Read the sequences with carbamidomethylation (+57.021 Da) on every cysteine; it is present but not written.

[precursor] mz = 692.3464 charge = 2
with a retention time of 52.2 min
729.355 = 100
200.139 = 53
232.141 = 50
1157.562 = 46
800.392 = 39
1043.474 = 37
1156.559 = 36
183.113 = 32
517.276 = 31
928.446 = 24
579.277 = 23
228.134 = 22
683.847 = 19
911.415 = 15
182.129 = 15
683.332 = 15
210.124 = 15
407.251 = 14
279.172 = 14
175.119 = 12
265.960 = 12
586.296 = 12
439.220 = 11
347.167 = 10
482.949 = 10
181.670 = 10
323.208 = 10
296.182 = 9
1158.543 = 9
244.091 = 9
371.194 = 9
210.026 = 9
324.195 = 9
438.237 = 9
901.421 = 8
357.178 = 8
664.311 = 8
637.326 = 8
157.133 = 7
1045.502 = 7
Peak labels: 175.119 -> y1, 200.139 -> a2, 210.124 -> b2-H2O, 228.134 -> b2, 232.141 -> y2, 244.091 -> internal DQ, 323.208 -> b3-H2O, 324.195 -> b3-NH3, 347.167 -> y3, 357.178 -> internal LDQ, 438.237 -> b4-H2O, 439.220 -> b4-NH3, 517.276 -> y5, 637.326 -> b6-H2O, 729.355 -> y7, 800.392 -> y8, 911.415 -> y9-NH3, 928.446 -> y9, 1043.474 -> y10, 1156.559 -> y11, 1157.562 -> y11 M+1
Assignment: QVLDQAPDAVDGR [0.99]
Elemental formula: C57H94N18O22
Calculated mass: 1382.6790 Da
Precursor error: -0.5 ppm
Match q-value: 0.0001
Precursor neutral mass: 1382.678 Da
Residues the ladder does not order: Q1-V2, P7-D8, A9-V10

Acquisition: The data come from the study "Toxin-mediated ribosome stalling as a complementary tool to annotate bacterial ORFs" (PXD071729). This sample is of Mycobacterium tuberculosis H37Rv origin. Proteolysis: trypsin. The spectra were recorded on Orbitrap Eclipse.